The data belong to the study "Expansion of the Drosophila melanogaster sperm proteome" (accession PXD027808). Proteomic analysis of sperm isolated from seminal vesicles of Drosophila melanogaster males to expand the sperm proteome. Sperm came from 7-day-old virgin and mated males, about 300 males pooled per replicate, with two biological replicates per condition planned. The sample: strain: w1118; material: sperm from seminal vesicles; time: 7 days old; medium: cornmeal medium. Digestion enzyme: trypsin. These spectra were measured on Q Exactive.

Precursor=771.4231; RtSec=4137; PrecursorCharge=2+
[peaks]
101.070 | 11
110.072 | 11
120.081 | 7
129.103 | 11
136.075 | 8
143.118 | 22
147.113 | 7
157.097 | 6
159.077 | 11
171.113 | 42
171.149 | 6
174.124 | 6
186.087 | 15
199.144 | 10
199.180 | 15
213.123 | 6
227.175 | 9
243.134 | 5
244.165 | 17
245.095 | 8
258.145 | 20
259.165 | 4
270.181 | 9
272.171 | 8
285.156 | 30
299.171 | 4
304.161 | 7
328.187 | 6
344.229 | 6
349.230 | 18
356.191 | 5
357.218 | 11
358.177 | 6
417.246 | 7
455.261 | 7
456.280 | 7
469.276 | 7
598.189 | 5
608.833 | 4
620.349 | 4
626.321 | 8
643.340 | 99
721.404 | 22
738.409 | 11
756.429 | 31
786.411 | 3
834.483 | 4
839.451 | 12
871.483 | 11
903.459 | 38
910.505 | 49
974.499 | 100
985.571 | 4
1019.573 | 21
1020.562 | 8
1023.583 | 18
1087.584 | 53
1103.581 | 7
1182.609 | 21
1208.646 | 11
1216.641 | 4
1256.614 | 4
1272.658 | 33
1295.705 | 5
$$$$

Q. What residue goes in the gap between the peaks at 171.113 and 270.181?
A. The residue mass of valine (V) is 99.068, which matches the gap of 99.068.

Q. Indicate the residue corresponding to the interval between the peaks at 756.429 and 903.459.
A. A difference of 147.030 is observed; it matches methionine (M) with oxidation, residue mass 147.035.

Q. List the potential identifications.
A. AVVGQIAM(+15.99)IPELER
Est. probability: 99%
Could also be: n/a

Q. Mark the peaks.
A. 101.070 = imm. Q, 129.103 = VG-CO internal, 143.118 = a2, 157.097 = VG internal, 171.113 = b2, 171.149 = VV-CO internal, 186.087 = GQ internal, 199.144 = VV internal, 243.134 = EL internal, 270.181 = b3, 285.156 = VGQ internal, 299.171 = GQI internal, 304.161 = y2, 358.177 = M(+15.99)IP internal, 417.246 = y3, 455.261 = b5, 626.321 = y5-NH3, 643.340 = y5, 738.409 = y6-H2O, 756.429 = y6, 786.411 = b8, 903.459 = y7, 910.505 = y8-CH4SO, 974.499 = y8, 1023.583 = y9-CH4SO, 1087.584 = y9, 1272.658 = y11